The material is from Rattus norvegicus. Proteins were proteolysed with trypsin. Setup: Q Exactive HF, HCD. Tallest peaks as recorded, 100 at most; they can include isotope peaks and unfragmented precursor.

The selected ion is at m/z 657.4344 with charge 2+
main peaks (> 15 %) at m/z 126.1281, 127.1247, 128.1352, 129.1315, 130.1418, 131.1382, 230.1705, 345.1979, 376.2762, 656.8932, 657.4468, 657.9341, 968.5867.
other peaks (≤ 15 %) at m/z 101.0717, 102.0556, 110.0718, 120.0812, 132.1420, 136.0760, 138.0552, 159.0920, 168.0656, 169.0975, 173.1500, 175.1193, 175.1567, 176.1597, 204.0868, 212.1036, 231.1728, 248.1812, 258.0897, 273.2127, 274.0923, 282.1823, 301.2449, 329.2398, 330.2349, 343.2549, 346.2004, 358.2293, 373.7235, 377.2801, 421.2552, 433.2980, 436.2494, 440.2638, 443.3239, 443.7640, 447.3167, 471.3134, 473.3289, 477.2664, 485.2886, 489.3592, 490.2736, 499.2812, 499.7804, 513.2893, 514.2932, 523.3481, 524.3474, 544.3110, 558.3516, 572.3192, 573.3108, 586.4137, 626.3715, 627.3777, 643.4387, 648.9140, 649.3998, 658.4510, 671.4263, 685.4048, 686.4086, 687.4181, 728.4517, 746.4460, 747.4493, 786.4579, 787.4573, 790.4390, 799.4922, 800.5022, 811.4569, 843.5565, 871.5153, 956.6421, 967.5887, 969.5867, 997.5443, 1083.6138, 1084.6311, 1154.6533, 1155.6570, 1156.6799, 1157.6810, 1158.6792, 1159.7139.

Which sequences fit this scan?
(+229.16)-IQSLGPLK(+229.16), probability 0.99

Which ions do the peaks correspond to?
mz,ion
130.1418,reporter
126.1281,reporter
128.1352,reporter
129.1315,reporter
127.1247,reporter
131.1382,reporter
230.1705,whole tag
376.2762,y1
643.4387,y4
471.3134,b2
489.3592,y2
843.5565,y6
377.2801,y1 13C
558.3516,b3
231.1728,whole tag 13C
728.4517,b5
586.4137,y3
101.0717,Q immonium
671.4263,b4
132.1420,reporter 13C
648.9140,parent-NH3²⁺
443.3239,a2
343.2549,b1

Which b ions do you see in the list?
b1, b2, b3, b4 and b5.